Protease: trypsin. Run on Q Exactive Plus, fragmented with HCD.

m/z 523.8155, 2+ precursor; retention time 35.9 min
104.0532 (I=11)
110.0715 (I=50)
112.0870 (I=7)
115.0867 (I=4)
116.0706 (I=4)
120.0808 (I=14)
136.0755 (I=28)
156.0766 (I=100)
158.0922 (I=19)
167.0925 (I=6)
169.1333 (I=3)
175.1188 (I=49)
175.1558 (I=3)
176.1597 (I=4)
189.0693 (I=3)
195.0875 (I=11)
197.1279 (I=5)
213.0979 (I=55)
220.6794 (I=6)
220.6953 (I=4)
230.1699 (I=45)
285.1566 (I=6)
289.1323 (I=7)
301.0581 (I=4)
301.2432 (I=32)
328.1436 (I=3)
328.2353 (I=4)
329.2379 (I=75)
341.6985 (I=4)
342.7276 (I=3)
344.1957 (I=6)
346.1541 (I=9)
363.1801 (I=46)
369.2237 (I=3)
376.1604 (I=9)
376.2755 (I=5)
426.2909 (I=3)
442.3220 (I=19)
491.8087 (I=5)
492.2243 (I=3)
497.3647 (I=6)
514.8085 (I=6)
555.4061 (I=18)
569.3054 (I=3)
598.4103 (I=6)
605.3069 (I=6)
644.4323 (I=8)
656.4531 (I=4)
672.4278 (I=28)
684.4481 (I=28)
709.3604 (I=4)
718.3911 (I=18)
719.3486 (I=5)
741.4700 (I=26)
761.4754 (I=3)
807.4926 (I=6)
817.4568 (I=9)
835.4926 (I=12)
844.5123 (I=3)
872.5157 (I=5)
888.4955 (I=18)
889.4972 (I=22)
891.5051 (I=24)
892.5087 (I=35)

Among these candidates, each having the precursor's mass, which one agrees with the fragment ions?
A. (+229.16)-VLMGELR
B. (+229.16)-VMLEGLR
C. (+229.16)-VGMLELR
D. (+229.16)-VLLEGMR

Candidate D. Matching b and y ions: 6 for A, 4 for B, 4 for C and 11 for D.

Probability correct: 0.99
What each peak is:
| m/z | ion |
|---|---|
| 329.2379 | b1 |
| 175.1188 | y1 |
| 363.1801 | y3 |
| 230.1699 | whole tag |
| 301.2432 | a1 |
| 684.4481 | b4 |
| 741.4700 | b5 |
| 158.0922 | y1-NH3 |
| 442.3220 | b2 |
| 555.4061 | b3 |
| 718.3911 | y6 |
| 104.0532 | imm(M) |
| 346.1541 | y3-NH3 |
| 289.1323 | y2-NH3 |
| 112.0870 | imm(R-NH3) |
| 514.8085 | precursor-H2O++ |
| 605.3069 | y5 |
| 872.5157 | b6 |
| 656.4531 | a4 |
| 844.5123 | a6 |
| 492.2243 | y4 |